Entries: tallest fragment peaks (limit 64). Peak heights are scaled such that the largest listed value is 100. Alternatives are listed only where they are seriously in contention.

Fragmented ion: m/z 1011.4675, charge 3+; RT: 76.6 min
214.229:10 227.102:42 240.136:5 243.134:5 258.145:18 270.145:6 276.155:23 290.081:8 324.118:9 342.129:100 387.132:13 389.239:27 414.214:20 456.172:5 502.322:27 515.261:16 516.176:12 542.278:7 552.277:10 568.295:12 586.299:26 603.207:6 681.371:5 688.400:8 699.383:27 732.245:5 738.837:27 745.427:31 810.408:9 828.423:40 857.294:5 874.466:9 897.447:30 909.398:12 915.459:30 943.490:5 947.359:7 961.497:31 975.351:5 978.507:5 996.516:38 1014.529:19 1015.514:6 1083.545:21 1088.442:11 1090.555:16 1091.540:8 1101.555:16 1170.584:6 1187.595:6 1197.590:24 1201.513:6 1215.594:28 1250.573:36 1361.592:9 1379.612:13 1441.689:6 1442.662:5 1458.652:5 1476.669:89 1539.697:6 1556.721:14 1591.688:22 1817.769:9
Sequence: YLHTALESVSNPEDPEC[Carbamidomethyl]ESEGWLLEK
ID confidence: 99%
Molecular formula: C132H198N32O48S; Calculated monoisotopic mass: 3031.3757 Da; Intensity explained: 88%; Cleavages seen: 20 of 25; Species: Mus musculus; Neutral mass: 3031.381 Da; Residues whose order the peaks leave open: Y1-H3, P12-E13, C17-E18, E25-K26
Assignments: y2 at 276.16, y3 at 389.24, y4 at 502.32, y5 at 688.40, y6 at 745.43, y7 at 874.47, y8 at 961.50, y10 at 1250.57, y11 at 1379.61, y12 at 1476.67, y12^2 at 738.84, y13 at 1591.69, y15^2 at 909.40, b3 at 414.21, b4 at 515.26, b5 at 586.30, b6 at 699.38, b7 at 828.42, b8 at 915.46, b9 at 1014.53, b10 at 1101.56, b11 at 1215.59, b13 at 1441.69, b14 at 1556.72, y2-H2O at 258.15, y8-H2O at 943.49, y11-H2O at 1361.59, y12-H2O at 1458.65, b6-H2O at 681.37, b7-H2O at 810.41, b8-H2O at 897.45, b9-H2O at 996.52, b10-H2O at 1083.55, b10-H2O^2 at 542.28, b11-H2O at 1197.59, b14-NH3 at 1539.70, internal PE at 227.10, internal LE at 243.13, internal EC[Carbamidomethyl] at 290.08, internal PED-H2O at 324.12, internal PED at 342.13, internal PEC[Carbamidomethyl] at 387.13, internal NPED at 456.17, internal PEC[Carbamidomethyl]E at 516.18, internal PEC[Carbamidomethyl]ES at 603.21, internal PEC[Carbamidomethyl]ESE at 732.25

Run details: Species in the dataset: Bos taurus and Mus musculus. Sample details: material: retina serial section; section number: 3. Digested with trypsin. Spectra were acquired by HCD fragmentation; the instrument was Q Exactive HF.